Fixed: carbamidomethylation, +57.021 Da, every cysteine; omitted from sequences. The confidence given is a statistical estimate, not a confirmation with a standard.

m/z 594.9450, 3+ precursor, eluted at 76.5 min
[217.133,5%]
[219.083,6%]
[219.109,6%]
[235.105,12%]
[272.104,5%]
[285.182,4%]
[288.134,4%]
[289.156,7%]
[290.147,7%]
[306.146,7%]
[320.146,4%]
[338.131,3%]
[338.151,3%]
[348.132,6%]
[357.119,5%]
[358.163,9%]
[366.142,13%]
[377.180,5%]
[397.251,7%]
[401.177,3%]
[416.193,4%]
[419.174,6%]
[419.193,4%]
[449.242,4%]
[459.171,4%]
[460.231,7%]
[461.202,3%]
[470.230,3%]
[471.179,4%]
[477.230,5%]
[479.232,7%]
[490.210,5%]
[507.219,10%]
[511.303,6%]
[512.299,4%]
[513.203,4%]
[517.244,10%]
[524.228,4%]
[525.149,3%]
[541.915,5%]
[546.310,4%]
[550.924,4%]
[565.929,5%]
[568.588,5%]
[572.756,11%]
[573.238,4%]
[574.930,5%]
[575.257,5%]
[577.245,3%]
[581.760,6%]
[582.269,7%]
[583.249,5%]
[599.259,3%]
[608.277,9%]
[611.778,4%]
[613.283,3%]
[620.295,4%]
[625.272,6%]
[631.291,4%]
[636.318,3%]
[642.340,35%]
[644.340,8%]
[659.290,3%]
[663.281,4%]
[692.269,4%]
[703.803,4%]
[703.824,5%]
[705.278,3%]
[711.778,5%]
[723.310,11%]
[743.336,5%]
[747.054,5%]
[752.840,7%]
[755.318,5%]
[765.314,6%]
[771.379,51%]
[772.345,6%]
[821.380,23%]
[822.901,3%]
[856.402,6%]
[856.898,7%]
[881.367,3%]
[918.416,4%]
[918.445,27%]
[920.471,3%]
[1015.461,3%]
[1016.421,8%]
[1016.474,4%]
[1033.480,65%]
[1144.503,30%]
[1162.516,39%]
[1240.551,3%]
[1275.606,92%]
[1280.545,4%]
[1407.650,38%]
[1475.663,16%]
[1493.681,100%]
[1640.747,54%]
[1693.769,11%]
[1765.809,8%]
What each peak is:
m/z 397.251: y3
m/z 511.303: y4
m/z 642.340: y5
m/z 771.379: y6
m/z 918.445: y7
m/z 1033.480: y8
m/z 517.244: y8^2
m/z 1162.516: y9
m/z 581.760: y9^2
m/z 1275.606: y10
m/z 703.824: y11^2
m/z 1493.681: y12
m/z 1640.747: y13
m/z 856.402: y14^2
m/z 290.147: b3
m/z 377.180: b4
m/z 1015.461: y8-H2O
m/z 1144.503: y9-H2O
m/z 572.756: y9-H2O^2
m/z 1475.663: y12-H2O
m/z 1693.769: y14-H2O
m/z 490.210: b5-H2O
m/z 235.105: FS internal
m/z 288.134: AFS-H2O internal
m/z 306.146: AFS internal
m/z 358.163: LED internal
m/z 479.232: FSML internal
m/z 856.898: y14^2 isotope
Sequences that fit:
1. AAFSMLEDFEMNLHK, probability 0.99
Elemental formula: C79H119N19O24S2
Theoretical neutral mass: 1781.8117 Da
Precursor error: +0.8 ppm
Bond coverage: 12 of 14
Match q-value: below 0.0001
Protein match: Regulator of cell morphogenesis and NO signaling (SAMN05444388_11232, A0A1M6ZMF3)
Taxon: Flavobacterium johnsoniae
Observed mass: 1781.813 Da
Residues the ladder does not order: L13-K15

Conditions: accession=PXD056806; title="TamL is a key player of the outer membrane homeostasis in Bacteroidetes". Biological source: Flavobacterium johnsoniae. Conditions of this sample: medium: CYE medium. The enzyme used for digestion was trypsin. Analysis was carried out on timsTOF Pro.